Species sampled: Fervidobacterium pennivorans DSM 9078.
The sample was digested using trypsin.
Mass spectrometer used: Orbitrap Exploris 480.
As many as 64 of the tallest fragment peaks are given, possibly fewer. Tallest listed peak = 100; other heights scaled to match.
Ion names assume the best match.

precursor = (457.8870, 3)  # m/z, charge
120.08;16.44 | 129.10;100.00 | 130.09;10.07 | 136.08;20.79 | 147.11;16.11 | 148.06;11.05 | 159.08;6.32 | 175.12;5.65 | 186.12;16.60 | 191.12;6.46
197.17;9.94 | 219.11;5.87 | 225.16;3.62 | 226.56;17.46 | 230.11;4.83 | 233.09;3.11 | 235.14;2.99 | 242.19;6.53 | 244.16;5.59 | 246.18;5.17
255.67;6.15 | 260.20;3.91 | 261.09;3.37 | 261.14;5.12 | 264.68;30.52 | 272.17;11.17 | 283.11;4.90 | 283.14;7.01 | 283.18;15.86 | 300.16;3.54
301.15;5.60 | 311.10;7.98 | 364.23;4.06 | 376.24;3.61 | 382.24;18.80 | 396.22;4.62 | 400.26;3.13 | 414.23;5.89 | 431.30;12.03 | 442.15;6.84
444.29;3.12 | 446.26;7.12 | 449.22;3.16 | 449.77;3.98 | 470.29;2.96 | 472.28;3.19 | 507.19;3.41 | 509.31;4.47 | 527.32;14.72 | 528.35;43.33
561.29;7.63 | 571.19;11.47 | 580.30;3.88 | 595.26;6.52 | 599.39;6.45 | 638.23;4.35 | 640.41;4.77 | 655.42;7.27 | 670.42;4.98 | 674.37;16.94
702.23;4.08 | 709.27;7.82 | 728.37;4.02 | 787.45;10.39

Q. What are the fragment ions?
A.
y1-H2O	129.10
y1-NH3	130.09
immonium Y	136.08
y1	147.11
y2	246.18
y5++	264.68
a2	283.11
int. PGK	283.18
b2	311.10
int. PGKV	382.24
y4	431.30
b3	442.15
b4-CH4SO	507.19
y5	528.35
b4	571.19
y6	599.39
b5-CH4SO	638.23
y7	670.42
b5	702.23
b6-CH4SO	709.27

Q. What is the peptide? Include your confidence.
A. M(+15.99)YMEMAAPGKVK
Posterior probability: 0.90
Alternatives: MYM(+15.99)EMAAPGKVK, 0.05
These differ only in where the modification sits.

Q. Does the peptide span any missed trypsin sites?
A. Yes; the enzyme missed 1, after K10.

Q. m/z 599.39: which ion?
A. That peak, m/z 599.39, is y6: the last 6 residues (APGKVK), charge 1+.

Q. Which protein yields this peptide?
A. ABC-type dipeptide transport system, periplasmic component (Ferpe_0304, H9UAA2), residues 463 to 474; it is shared, with other genes numbering 1.

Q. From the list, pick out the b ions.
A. b2, b3, b4 and b5.